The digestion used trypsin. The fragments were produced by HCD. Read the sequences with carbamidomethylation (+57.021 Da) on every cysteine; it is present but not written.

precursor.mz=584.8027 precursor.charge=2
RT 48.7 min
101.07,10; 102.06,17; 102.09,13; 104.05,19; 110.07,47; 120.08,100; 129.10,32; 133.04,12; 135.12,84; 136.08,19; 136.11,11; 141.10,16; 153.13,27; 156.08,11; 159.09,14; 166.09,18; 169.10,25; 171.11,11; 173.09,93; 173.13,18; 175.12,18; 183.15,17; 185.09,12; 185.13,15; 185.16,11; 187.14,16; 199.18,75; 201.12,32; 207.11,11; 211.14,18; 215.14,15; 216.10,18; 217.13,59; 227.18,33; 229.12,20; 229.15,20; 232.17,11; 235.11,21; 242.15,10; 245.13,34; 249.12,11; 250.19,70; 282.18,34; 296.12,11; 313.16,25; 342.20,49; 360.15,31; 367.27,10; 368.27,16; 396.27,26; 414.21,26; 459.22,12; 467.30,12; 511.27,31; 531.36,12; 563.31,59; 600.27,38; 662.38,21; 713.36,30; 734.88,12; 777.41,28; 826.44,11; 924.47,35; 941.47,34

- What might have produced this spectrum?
  FPFDVPSEPK(+6)
Certainty: confident
Other possibilities: none

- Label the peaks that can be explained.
  immonium F 120.08 | y1-18 135.12 | y2 250.19 | a2 217.13 | y5 563.31 | y8 924.47 | b2 245.13 | y9^2 511.27 | int PFD 360.15 | y7 777.41 | y1 153.13 | y6 662.38 | immonium E 102.06 | int PFDV 459.22 | y2-18 232.17 | y1-17 136.11

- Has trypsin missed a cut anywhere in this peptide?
  Zero missed sites.